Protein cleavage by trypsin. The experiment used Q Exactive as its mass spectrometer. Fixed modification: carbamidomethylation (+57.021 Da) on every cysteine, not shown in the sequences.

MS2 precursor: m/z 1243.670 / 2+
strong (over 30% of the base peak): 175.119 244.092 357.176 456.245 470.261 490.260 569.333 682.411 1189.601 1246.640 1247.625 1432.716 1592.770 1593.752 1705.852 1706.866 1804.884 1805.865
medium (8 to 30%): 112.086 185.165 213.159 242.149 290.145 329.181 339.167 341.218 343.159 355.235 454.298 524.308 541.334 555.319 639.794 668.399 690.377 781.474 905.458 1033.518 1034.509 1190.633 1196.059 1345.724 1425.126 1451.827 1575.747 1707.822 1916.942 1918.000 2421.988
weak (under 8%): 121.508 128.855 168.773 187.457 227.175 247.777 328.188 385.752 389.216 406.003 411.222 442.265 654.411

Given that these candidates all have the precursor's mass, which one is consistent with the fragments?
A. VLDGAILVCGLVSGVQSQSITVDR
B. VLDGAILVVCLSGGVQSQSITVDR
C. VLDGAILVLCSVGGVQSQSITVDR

C, namely VLDGAILVLCSVGGVQSQSITVDR. b and y ions matched: 16 for A, 17 for B and 20 for C.

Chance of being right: 0.99
Fragment matches: 1246.640 -> y12 | 1706.866 -> y16 13C | 175.119 -> y1 | 456.245 -> b5 | 1592.770 -> y15 | 357.176 -> internal LDGA | 569.333 -> b6 | 1705.852 -> y16 | 1432.716 -> y14 | 244.092 -> internal DGA | 682.411 -> b7 | 490.260 -> y4 | 1189.601 -> y11 | 1918.000 -> y18 | 290.145 -> y2 | 905.458 -> y8 | 690.377 -> y6 | 242.149 -> internal GAI | 213.159 -> b2 | 355.235 -> internal GAIL | 1345.724 -> y13 | 185.165 -> a2 | 1575.747 -> y15-NH3 | 541.334 -> a6 | 1033.518 -> y9 | 329.181 -> internal QSI | 112.086 -> Imm-R-NH3 | 781.474 -> b8 | 328.188 -> b3 | 389.216 -> y3 | 227.175 -> internal IL